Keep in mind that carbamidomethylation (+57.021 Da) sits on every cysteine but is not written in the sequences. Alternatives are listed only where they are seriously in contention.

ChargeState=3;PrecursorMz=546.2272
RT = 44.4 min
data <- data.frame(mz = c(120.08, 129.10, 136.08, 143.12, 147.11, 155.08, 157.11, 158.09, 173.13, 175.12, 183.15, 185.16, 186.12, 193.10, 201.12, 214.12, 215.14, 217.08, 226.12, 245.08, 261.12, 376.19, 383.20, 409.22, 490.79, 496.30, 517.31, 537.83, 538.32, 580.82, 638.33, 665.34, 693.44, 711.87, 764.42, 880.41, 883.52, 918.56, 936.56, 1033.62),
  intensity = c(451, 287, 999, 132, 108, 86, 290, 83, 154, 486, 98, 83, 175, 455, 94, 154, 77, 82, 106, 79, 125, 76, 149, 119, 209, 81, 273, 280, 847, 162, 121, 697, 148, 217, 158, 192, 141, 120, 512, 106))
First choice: GYYDEEGNYHSFR
Certainty: 50%
Peak identities: 175.12 -> y1, 409.22 -> y3, 880.41 -> y7, 157.11 -> y1-H2O, 158.09 -> y1-NH3, 193.10 -> a2, 120.08 -> immonium F, 136.08 -> immonium Y

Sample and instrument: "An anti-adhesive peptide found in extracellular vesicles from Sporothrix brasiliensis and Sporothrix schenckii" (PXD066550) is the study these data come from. Organism(s): Sporothrix sp. The sample was digested using trypsin. Fragment spectra were generated by HCD and measured on Orbitrap Exploris 480.